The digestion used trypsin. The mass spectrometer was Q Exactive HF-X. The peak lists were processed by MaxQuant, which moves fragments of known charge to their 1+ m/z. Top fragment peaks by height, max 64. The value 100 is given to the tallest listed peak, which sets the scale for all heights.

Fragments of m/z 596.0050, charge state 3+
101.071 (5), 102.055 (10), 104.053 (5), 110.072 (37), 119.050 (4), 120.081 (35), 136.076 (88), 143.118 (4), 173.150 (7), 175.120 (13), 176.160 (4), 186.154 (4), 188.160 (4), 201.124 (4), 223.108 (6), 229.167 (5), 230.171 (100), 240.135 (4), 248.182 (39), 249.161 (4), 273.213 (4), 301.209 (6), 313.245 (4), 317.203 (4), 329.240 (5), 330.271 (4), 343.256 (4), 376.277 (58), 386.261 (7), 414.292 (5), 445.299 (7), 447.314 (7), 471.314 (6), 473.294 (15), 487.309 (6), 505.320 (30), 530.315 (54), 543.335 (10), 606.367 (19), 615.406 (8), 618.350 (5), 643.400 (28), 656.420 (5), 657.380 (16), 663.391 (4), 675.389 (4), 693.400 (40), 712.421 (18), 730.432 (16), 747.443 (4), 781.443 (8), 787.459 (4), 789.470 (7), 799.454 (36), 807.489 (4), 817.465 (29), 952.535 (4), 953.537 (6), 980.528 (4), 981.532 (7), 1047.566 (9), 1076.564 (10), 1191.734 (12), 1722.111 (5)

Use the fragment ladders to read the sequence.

The precursor's neutral mass is 1784.993 Da, given m/z 596.0050 and charge 3+.

y series, read from the C-terminus, beginning at water plus a proton (19.018):
y1 376.277: +357.259 = K(+229.16)
y2 505.320: +129.043 = E
y3 606.367: +101.047 = T
y4 693.400: +87.033 = S
Delta (MH+ - last y): 1092.60 = a gap, left open

Beginning at a proton (1.007), read the b ions from the N-terminus:
b1 317.203: +316.196 = S with the terminal +229.16
b? 473.294: +156.091 = a gap that could be R, or G + V
b? 530.315: +57.021 = G
b? 643.400: +113.085 = L/I
b? 730.432: +87.032 = S
b? 817.465: +87.033 = S
b? 980.528: +163.063 = Y

b 980.528 plus y 693.400 differs from the neutral mass plus two protons by 113.08 = L/I

Together the steps give (tmt)-S[gap 156.091]GLSSYLSTEK(tmt), with each open stretch written as its mass. I and L are not distinguished.

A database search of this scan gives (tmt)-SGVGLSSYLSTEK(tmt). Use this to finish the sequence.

156.091: GV, 156.090 by calculation
Peptide mass: 1784.993 Da (calculated).

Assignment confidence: 99%
Ion assignments: tag ion = 230.171, Imm-Y = 136.076, y1 = 376.277, b4 = 530.315, y4 = 693.400, b7-H2O = 799.454, y2 = 505.320, b7 = 817.465, b5 = 643.400, y3 = 606.367, b6-H2O = 712.421, b6 = 730.432, b3 = 473.294, Imm-E = 102.055, a5 = 615.406, a7 = 789.470, a3 = 445.299, y2-H2O = 487.309, internal LS = 201.124, y4-H2O = 675.389, b1 = 317.203, b8 = 980.528, a8 = 952.535